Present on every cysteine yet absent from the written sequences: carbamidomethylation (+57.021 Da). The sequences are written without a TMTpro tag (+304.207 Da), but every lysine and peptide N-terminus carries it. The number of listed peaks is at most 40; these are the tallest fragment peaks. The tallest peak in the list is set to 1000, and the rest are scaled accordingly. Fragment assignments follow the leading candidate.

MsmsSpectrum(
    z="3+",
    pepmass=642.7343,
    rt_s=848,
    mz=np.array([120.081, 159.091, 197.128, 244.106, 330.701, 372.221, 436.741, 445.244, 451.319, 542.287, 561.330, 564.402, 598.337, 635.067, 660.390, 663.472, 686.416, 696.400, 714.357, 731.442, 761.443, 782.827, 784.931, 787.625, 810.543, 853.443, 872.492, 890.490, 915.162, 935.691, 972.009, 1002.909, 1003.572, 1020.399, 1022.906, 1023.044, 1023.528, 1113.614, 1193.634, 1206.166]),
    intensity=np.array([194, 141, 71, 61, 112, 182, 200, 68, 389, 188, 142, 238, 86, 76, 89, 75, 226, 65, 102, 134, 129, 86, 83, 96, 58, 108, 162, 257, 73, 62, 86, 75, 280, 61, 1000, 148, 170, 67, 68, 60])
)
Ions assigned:
  451.32 y1 +K
  564.40 y2 +L
  663.47 y3 +V
  810.54 y4 +F
  561.33 b2 +QQ
  761.44 b4 +VT
  890.49 b5 +E
  1003.57 b6 +I
  120.08 imm. F
Leading candidate: QQVTEIIFVLK
Probability correct: 0.99
Other contenders: none
Matched intensity: 30% | Bonds covered: 8 of 10 | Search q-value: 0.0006 | Protein: Protein MON2 homolog (MON2, Q7Z3U7) | Observed mass: 1925.181 Da | Residues whose order the peaks leave open: Q1-Q2, V3-T4

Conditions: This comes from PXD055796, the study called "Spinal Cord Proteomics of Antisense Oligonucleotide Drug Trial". The biological source of the sample is Homo sapiens. Conditions of this sample: run type: fraction series; material: spinal cord tissue; extract: high-pH reversed-phase peptide fraction; fraction: 25. Proteins were proteolysed with trypsin. Which instrument and fragmentation? Orbitrap Astral and HCD.